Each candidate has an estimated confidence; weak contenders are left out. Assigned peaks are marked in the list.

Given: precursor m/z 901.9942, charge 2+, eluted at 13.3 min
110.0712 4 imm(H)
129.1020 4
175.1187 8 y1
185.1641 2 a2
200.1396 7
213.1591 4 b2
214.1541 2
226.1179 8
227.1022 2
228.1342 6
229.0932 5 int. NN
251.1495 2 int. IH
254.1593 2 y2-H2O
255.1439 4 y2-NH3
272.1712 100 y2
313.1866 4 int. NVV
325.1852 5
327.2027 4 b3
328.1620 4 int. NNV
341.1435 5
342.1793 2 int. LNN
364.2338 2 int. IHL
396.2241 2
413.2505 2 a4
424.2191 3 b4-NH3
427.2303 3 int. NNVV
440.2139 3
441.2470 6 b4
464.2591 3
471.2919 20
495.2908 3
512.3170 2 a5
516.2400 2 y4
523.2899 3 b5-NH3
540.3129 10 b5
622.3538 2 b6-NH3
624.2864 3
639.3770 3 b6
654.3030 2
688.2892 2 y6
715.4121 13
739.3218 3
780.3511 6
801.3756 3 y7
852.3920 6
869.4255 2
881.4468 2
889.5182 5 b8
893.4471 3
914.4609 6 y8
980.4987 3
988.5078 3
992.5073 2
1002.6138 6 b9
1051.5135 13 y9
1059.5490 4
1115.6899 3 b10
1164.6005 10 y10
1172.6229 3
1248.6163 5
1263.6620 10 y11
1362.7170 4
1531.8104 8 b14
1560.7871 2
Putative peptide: VLNNVVIHLLGDEDPR
ID confidence: 99%
Chemical formula: C79H131N23O25; Calculated mass: 1801.9686 Da; Precursor mass error: +2.9 ppm; Share of listed intensity explained: 65%; Cleavages seen: 12 of 15; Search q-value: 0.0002; Observed mass: 1801.974 Da
Looks chimeric with: NIVHC(+57.02)DLKPENVLLASADPFPQVK/3 at m/z 902.14, with b2 228.1342, b4 464.2591, y4 471.2919, y6 715.4121, b6 739.3218, b8 980.4987, y9 988.5078, y10 1059.5490, y11 1172.6229

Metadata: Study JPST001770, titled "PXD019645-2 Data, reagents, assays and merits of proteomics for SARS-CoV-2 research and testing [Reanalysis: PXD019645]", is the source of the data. The peptides come from proteins digested with trypsin. Run on Orbitrap Fusion Lumos.